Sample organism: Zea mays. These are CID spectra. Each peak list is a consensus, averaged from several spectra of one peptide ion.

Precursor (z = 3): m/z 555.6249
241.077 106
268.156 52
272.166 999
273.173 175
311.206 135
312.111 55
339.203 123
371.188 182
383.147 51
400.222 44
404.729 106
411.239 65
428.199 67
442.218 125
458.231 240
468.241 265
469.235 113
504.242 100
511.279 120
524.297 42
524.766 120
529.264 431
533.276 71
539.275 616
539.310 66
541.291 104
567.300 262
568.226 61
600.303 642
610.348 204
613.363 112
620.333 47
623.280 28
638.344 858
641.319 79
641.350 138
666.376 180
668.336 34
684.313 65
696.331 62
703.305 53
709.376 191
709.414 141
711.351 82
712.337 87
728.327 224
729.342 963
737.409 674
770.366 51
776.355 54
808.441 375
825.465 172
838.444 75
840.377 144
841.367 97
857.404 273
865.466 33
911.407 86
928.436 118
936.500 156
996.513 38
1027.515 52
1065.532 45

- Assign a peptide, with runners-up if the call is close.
  APAVAEVVAQEAAADPR 0.99

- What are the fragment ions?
  272.166 y2; 729.342 y7; 638.344 b7; 737.409 b8; 600.303 y6; 539.275 b6; 529.264 y5; 808.441 b9; 857.404 y8; 468.241 int(PAVAE); 567.300 int(PAVAEV); 458.231 y4; 610.348 a7; 371.188 int(AVAE); 273.173 y2 13C; 936.500 b10; 840.377 y8-NH3; 709.414 a8; 311.206 a4; 339.203 b4; 511.279 a6; 928.436 y9; 841.367 y8-NH3 13C; 911.407 y9-NH3; 1027.515 y10; 620.333 b7-H2O; 1065.532 b11